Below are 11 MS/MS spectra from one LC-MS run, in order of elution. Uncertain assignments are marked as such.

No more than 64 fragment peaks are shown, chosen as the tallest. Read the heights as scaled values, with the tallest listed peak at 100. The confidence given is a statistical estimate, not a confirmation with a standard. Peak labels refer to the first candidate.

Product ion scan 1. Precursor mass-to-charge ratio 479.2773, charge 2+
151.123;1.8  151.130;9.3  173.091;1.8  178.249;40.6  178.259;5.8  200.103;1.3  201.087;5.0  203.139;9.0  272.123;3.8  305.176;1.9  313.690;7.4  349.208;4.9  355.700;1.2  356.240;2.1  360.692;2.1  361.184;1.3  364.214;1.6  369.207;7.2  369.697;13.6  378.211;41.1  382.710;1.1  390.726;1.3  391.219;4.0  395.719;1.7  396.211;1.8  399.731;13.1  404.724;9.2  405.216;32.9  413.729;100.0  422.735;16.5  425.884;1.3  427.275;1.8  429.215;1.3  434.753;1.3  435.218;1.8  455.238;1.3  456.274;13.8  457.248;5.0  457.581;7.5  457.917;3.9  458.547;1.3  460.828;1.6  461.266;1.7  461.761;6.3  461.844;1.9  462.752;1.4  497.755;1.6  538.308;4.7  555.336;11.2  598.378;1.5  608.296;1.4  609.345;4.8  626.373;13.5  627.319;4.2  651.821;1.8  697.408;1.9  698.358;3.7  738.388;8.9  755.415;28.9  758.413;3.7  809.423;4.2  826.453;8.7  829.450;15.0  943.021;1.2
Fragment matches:
y2 +AL: 203.139
y7: 758.413
y8 +A: 829.450
b3 +KAR: 356.240
b4 +A: 427.275
b5 +Q: 555.336
b6 +A: 626.373
b6++: 313.690
b7 +E: 755.415
b7++: 378.211
b8 +A: 826.453
b8++: 413.729
b5-NH3: 538.308
b6-NH3: 609.345
b6-NH3++: 305.176
b7-NH3: 738.388
b7-H2O++: 369.207
b7-NH3++: 369.697
b8-NH3: 809.423
b8-H2O++: 404.724
b8-NH3++: 405.216
a6: 598.378
internal AE-CO: 173.091
internal AQ: 200.103
internal AE: 201.087
internal AEA: 272.123
Top candidate: KARAQAEAL, 99%
Formula: C40H72N14O13
Backbone bonds with an ion: 8 of 8
Protein match: Chromobox protein homolog 6 (CBX6, O95503)
Location: 82-90

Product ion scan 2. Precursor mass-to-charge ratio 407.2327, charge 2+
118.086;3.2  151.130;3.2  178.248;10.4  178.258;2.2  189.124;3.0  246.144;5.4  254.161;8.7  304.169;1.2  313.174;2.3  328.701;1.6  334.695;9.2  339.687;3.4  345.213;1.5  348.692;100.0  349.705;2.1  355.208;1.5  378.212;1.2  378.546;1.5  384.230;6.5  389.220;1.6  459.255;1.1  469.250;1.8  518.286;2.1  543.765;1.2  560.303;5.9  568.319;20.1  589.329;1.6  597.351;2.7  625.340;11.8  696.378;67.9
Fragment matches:
y1 +V: 118.086
y2 +A: 189.124
y3 +G: 246.144
y4 +V: 345.213
y6 +GG: 459.255
y7 +T: 560.303
b2 +RP: 254.161
b3 +T: 355.208
b5 +GG: 469.250
b6 +V: 568.319
b7 +G: 625.340
b7++: 313.174
b8 +A: 696.378
b8++: 348.692
b7-H2O++: 304.169
b8-H2O++: 339.687
Top candidate: RPTGGVGAV, 99%
Formula: C34H60N12O11
Backbone bonds with an ion: 6 of 8
Protein match: Hydroxymethylglutaryl-CoA synthase, cytoplasmic (HMGCS1, Q01581)
Location: 169-177

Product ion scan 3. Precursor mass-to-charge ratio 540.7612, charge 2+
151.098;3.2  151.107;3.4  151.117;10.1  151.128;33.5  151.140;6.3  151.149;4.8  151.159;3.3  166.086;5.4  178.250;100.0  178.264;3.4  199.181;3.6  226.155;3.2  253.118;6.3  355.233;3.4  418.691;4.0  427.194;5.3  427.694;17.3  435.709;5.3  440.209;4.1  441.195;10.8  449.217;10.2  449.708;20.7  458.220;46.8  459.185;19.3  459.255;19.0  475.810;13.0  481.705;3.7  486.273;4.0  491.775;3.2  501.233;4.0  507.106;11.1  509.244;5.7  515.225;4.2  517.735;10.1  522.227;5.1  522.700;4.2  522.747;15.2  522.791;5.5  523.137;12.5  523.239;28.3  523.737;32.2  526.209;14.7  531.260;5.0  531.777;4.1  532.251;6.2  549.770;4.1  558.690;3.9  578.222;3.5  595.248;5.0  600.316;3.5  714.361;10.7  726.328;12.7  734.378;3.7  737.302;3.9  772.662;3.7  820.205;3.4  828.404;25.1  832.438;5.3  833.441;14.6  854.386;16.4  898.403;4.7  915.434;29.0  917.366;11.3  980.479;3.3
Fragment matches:
y1 +F: 166.086
y2 +S: 253.118
y5 +NNN: 595.248
b2 +KP: 226.155
b4 +M(+15.99)L: 486.273
b5 +N: 600.316
b6 +N: 714.361
b7 +N: 828.404
b8 +S: 915.434
b8++: 458.220
y5-NH3: 578.222
b8-NH3: 898.403
b8-H2O++: 449.217
b8-NH3++: 449.708
precursor-NH3++: 532.251
Top candidate: KPM(+15.99)LNNNSF, 99%
Formula: C46H73N13O15S
Backbone bonds with an ion: 6 of 8
Protein match: Tubulin monoglutamylase TTLL4 (TTLL4, Q14679)
Location: 214-222

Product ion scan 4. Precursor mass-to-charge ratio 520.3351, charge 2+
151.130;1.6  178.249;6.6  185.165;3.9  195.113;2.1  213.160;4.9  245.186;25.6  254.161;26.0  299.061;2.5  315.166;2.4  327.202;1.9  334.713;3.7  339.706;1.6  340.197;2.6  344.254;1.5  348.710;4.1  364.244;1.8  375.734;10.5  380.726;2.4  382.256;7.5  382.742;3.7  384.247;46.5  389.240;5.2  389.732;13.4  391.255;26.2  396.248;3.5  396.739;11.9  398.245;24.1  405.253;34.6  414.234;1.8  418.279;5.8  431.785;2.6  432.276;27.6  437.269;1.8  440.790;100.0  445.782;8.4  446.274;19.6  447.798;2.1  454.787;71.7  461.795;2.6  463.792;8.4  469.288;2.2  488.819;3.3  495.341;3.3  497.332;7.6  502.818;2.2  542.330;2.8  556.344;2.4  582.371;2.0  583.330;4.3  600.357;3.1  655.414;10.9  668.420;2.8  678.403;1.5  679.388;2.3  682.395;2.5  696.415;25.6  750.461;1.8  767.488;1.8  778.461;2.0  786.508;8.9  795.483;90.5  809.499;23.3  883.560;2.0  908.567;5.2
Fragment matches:
y2 +LL: 245.186
y3 +V: 344.254
y7: 786.508
y8 +P: 883.560
b2 +RP: 254.161
b3 +K: 382.256
b4 +S: 469.288
b5 +N: 583.330
b6 +I: 696.415
b6++: 348.710
b7 +V: 795.483
b7++: 398.245
b8 +L: 908.567
b8++: 454.787
b3-H2O: 364.244
b6-H2O: 678.403
b6-NH3: 679.388
b6-H2O++: 339.706
b6-NH3++: 340.197
b7-NH3: 778.461
b7-H2O++: 389.240
b7-NH3++: 389.732
b8-H2O++: 445.782
b8-NH3++: 446.274
a6: 668.420
a7: 767.488
internal IV-CO: 185.165
internal IV: 213.160
internal SNI: 315.166
internal NIV: 327.202
internal SNIV: 414.234
Top candidate: RPKSNIVLL, 99%
Formula: C47H86N14O12
Backbone bonds with an ion: 8 of 8
Protein match: B-lymphocyte antigen CD20 (MS4A1, P11836)
Location: 222-230

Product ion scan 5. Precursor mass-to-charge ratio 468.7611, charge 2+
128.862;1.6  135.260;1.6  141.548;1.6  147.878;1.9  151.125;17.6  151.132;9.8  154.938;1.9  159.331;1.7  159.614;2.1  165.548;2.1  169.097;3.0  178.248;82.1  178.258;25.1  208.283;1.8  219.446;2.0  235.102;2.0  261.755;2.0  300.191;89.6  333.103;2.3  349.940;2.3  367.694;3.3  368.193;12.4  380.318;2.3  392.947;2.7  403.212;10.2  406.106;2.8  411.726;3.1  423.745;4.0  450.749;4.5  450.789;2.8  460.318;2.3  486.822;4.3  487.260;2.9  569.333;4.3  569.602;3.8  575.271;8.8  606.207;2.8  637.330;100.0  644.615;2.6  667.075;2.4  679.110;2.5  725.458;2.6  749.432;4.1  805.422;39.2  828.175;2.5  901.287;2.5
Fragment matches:
y3 +PAL: 300.191
y6 +TPA: 569.333
b2 +AP: 169.097
b4 +AQ: 368.193
b7 +TPA: 637.330
b9 +PA: 805.422
Top candidate: APAQTPAPAL, 85%
Formula: C42H69N11O13
Backbone bonds with an ion: 4 of 9
Protein match: Eukaryotic translation initiation factor 3 subunit F (EIF3F, O00303)
Location: 68-77

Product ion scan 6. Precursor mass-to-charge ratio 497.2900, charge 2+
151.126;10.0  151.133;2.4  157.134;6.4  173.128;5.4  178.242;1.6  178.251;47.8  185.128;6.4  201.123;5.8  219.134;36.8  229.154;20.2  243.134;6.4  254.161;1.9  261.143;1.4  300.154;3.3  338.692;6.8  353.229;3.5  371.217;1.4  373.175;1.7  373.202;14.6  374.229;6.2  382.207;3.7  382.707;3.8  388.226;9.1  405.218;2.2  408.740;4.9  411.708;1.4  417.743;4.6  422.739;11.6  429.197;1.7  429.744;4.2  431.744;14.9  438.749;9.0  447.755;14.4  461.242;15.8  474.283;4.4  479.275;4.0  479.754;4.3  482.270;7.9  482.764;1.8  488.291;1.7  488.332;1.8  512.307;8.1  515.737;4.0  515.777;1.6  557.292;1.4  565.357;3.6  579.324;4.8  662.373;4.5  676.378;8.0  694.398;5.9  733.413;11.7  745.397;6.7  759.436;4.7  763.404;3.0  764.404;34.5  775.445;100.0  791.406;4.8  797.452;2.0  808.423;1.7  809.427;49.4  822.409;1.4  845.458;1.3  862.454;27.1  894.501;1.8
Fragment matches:
y2 +SL: 219.134
y5 +PPV: 512.307
y7 +RE: 797.452
y8 +P: 894.501
y8++: 447.755
b3 +VPR: 353.229
b4 +E: 482.270
b5 +P: 579.324
b6 +P: 676.378
b6++: 338.692
b7 +V: 775.445
b7++: 388.226
b8++ +S: 431.744
y2-H2O: 201.123
y8-H2O++: 438.749
b8-NH3: 845.458
b8-H2O++: 422.739
internal PR: 254.161
Top candidate: VPREPPVSL, 99%
Formula: C45H76N12O13
Backbone bonds with an ion: 8 of 8
Protein match: GPI ethanolamine phosphate transferase 3, catalytic subunit (PIGO, Q8TEQ8)
Location: 90-98

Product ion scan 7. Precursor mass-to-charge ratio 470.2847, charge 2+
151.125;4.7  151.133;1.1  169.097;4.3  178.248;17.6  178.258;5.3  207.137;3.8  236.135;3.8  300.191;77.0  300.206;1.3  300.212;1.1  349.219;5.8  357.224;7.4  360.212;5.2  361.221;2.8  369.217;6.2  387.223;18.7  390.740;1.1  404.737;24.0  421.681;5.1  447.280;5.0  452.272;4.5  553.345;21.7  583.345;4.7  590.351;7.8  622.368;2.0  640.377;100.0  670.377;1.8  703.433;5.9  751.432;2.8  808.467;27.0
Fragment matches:
y3 +PAL: 300.191
y4 +S: 387.223
y6 +PV: 583.345
y7 +S: 670.377
b3 +RLS: 357.224
b5 +PV: 553.345
b6 +S: 640.377
b7++ +P: 369.217
b8 +A: 808.467
b8++: 404.737
b6-H2O: 622.368
b7-H2O++: 360.212
internal PA: 169.097
Top candidate: RLSPVSPAL, 99%
Formula: C42H74N12O12
Backbone bonds with an ion: 6 of 8
Protein match: tRNA wybutosine-synthesizing protein 4 (LCMT2, O60294)
Location: 436-444

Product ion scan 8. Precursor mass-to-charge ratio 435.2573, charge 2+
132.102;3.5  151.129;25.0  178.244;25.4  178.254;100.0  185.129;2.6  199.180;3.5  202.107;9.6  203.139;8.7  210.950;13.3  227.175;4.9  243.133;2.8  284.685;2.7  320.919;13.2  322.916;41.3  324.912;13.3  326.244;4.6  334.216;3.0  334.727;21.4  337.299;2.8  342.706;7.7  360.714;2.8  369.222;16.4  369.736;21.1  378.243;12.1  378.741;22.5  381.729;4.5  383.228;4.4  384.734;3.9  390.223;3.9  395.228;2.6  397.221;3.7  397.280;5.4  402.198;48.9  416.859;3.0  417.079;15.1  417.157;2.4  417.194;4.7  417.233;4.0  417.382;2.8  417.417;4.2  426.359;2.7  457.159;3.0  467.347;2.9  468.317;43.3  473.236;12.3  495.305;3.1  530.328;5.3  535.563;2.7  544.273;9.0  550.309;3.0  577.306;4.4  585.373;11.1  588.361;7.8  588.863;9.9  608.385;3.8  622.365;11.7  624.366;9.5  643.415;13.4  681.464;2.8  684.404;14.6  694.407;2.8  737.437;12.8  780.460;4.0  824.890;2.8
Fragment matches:
y5: 402.198
y6 +A: 473.236
y7 +A: 544.273
b3 +VLL: 326.244
b4 +A: 397.280
b5 +A: 468.317
b9: 780.460
Top candidate: VLLAAGPSAA, 75%

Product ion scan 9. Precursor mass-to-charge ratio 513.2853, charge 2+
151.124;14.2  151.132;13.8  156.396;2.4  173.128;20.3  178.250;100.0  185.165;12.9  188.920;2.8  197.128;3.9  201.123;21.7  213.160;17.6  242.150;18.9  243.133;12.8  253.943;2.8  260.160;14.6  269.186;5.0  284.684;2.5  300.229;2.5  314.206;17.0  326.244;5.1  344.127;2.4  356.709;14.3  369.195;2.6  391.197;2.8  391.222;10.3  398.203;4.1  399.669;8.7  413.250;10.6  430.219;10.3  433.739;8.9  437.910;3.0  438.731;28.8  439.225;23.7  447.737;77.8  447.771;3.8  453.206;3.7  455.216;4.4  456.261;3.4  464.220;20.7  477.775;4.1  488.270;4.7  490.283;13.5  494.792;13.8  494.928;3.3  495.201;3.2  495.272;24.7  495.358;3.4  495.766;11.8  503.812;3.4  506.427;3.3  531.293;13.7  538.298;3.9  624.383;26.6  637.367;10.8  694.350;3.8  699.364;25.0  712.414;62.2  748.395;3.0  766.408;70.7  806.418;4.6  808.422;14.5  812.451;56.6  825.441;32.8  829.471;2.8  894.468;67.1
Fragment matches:
y2 +QL: 260.160
y4 +VE: 488.270
y7 +LSH: 825.441
b2 +SL: 201.123
b3 +L: 314.206
b5 +SH: 538.298
b6 +V: 637.367
b7 +E: 766.408
b8 +Q: 894.468
b8++: 447.737
y2-H2O: 242.150
y2-NH3: 243.133
y6-H2O: 694.350
y7-NH3: 808.422
b7-H2O: 748.395
b8-H2O++: 438.731
b8-NH3++: 439.225
a2: 173.128
internal SHVE: 453.206
Top candidate: SLLSHVEQL, 99%
Formula: C45H76N12O15
Backbone bonds with an ion: 6 of 8
Protein match: Mitotic spindle assembly checkpoint protein MAD2B (MAD2L2, Q9UI95)
Location: 114-122
Likely also present: VLLSTIHEL [z=2] - b2 213.160, b3 326.244, y3 398.203, y6 699.364, y7 812.451

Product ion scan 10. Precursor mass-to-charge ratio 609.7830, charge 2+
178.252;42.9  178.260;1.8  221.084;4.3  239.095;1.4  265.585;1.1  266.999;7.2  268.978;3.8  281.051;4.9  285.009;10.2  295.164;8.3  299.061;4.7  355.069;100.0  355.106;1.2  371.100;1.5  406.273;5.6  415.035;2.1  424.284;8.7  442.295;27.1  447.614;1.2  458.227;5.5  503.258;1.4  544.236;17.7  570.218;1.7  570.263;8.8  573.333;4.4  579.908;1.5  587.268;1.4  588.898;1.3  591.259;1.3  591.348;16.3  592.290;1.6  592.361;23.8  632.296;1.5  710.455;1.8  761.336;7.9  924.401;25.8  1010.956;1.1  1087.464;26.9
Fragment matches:
y2 +YL: 295.164
y3 +Y: 458.227
y4 +E: 587.268
b4: 503.258
b5 +E: 632.296
b6 +E: 761.336
b7 +Y: 924.401
b8 +Y: 1087.464
Top candidate: M(+15.99)LLEEEYYL, 99%
Formula: C56H83N9O19S
Backbone bonds with an ion: 5 of 8
Protein match: Deubiquitinase MYSM1 (MYSM1, Q5VVJ2)
Location: 68-76

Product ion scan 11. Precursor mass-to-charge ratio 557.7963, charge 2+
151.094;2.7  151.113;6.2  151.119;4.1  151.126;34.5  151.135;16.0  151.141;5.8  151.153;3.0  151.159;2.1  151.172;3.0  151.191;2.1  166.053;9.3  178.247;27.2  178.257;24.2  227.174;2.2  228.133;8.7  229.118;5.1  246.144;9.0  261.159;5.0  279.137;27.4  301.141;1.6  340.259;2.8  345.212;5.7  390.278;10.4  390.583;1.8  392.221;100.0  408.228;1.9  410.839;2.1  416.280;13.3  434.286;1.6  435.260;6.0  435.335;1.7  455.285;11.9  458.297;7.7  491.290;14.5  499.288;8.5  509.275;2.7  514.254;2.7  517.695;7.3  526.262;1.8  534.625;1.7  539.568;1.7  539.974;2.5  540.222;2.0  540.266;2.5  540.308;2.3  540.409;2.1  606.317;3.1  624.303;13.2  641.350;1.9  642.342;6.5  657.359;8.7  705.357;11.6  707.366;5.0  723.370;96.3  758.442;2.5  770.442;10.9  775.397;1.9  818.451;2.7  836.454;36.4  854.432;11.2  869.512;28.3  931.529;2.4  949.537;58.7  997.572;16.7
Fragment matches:
y1 +M(+15.99): 166.053
y2 +L: 279.137
y3 +L: 392.221
y4 +V: 491.290
y5 +D: 606.317
y6 +T: 707.366
y7 +F: 854.432
b2 +FL: 261.159
b3 +F: 408.228
b4 +T: 509.275
b5 +D: 624.303
b6 +V: 723.370
b7 +L: 836.454
b8 +L: 949.537
b6-H2O: 705.357
b7-H2O: 818.451
b8-H2O: 931.529
internal LL: 227.174
Top candidate: FLFTDVLLM(+15.99), 99%
Formula: C54H83N9O14S
Backbone bonds with an ion: 7 of 8
Protein match: Rho guanine nucleotide exchange factor 39 (ARHGEF39, Q8N4T4)
Location: 249-257

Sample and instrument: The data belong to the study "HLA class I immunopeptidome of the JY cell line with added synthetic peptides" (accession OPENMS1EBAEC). Source organism: Homo sapiens. HLA class I peptides from JY cells, spiked with synthetic peptides; DDA LC-MS/MS with precursor range 400-650 m/z. The sample: strain: JY cell line. Digestion enzyme: none used. The fragments were produced by CID.